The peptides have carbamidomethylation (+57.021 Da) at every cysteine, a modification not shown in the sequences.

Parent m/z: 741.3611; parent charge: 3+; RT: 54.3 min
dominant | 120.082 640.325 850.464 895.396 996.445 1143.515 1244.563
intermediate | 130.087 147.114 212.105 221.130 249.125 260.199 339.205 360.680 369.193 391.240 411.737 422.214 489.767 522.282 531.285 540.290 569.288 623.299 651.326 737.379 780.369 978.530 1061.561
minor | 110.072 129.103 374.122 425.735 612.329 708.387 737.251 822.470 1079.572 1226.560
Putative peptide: NGIHFAPLQTFTDEEMMIK
P(correct): 99%
Runners-up: nothing close
Formula: C99H152N24O30S2; Organism: Homo sapiens; Precursor neutral mass: 2221.061 Da
What each peak is:
- 110.072: imm. H
- 120.082: imm. F
- 129.103: y1-H2O+
- 130.087: y1-NH3+
- 147.114: y1+
- 221.130: internal TF-CO
- 249.125: internal TF
- 260.199: y2+
- 339.205: internal PLQ
- 360.680: b7-NH3++
- 369.193: b7++
- 374.122: internal DEE
- 391.240: y3+
- 422.214: b4+
- 425.735: b8++
- 489.767: b9++
- 522.282: y4+
- 531.285: b10-H2O++
- 540.290: b10++
- 569.288: b5+
- 612.329: a6+
- 623.299: b6-NH3+
- 640.325: b6+
- 651.326: y5+
- 737.379: b7+
- 780.369: y6+
- 822.470: a8+
- 850.464: b8+
- 895.396: y7+
- 978.530: b9+
- 996.445: y8+
- 1061.561: b10-H2O+
- 1079.572: b10+
- 1143.515: y9+
- 1226.560: y10-H2O+
- 1244.563: y10+

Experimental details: In terms of species, the sample is from Homo sapiens. Precursor fragmentation: HCD.